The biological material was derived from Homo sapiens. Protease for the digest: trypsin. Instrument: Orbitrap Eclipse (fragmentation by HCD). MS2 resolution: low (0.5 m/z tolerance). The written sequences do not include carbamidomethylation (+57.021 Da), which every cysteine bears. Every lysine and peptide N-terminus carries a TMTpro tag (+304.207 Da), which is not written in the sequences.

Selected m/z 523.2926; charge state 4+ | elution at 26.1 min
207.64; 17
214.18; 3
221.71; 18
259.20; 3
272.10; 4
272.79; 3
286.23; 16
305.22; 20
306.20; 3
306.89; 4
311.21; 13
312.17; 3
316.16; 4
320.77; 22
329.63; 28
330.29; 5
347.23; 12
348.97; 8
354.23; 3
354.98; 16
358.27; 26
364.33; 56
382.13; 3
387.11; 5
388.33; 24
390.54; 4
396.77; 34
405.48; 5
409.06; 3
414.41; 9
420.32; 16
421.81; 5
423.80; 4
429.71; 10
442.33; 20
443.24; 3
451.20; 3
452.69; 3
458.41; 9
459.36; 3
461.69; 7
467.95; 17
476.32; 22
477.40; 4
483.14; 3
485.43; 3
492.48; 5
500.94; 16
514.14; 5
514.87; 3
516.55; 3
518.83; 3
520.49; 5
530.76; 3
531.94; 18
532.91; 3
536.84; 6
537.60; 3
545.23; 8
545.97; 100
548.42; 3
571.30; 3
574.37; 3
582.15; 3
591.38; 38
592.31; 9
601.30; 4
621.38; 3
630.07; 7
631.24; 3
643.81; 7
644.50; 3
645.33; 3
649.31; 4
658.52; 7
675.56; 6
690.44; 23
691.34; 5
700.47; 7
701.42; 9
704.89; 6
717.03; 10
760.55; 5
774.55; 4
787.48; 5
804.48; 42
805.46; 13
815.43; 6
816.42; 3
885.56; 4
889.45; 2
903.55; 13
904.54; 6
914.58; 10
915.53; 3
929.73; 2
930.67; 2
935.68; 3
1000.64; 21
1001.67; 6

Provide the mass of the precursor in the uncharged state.
2089.141 Da; that is (m/z − 1.00728) times 4.

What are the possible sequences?
HESKPVNVDEATR - 99%

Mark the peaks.
ion	m/z
b1^2	221.71
b2^2	286.23
y3	347.23
a1	414.41
b6^3	429.71
b1	442.33
b1+i	443.24
y4-18	458.41
b7^3	467.95
y4	476.32
y4+i	477.40
y9^2 or b8^3	500.94
b4^2	545.97
y5-17	574.37
y5	591.38
y5+i	592.31
b3	658.52
y6	690.44
y6+i	691.34
y10^2	717.03
y11^2	760.55
y7	804.48
y7+i	805.46
y8	903.55
y8+i	904.54
y9	1000.64
y9+i	1001.67

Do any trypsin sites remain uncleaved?
None present.

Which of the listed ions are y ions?
y3, y4, y5, y6, y7, y8, y9, y10 and y11.

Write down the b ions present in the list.
b1, b2, b3, b4, b6 and b7.